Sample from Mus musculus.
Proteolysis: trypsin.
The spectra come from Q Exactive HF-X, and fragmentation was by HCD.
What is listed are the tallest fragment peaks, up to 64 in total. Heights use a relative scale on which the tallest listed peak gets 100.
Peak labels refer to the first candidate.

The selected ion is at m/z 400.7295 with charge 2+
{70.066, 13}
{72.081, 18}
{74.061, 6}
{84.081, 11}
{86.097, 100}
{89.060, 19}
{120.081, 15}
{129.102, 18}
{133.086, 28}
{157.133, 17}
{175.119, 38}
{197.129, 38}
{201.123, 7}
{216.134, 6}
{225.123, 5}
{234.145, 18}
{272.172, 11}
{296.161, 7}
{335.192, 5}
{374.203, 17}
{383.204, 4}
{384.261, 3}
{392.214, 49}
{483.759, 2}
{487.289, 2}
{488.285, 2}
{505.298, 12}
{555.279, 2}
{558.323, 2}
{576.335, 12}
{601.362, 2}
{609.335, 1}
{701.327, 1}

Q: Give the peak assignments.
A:
m/z 74.061: immonium T
m/z 84.081: immonium K-NH3
m/z 86.097: immonium L/I
m/z 129.102: y1-H2O
m/z 197.129: a2
m/z 216.134: y2-H2O
m/z 225.123: b2
m/z 234.145: y2
m/z 296.161: b3
m/z 335.192: y3
m/z 374.203: y4-H2O
m/z 392.214: y4
m/z 487.289: y5-H2O
m/z 505.298: y5
m/z 558.323: y6-H2O
m/z 576.335: y6

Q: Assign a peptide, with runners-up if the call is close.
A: [Gln->pyro-Glu]-QIALGTSK
Conf.: 99%

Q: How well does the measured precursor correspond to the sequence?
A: Referenced to the computed m/z of 400.7293, the error is +0.6 ppm.

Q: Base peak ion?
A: That's immonium L/I at m/z 86.097, in other words the immonium ion of leucine or isoleucine.

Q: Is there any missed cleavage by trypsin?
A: No, none.

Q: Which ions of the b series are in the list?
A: b2 and b3.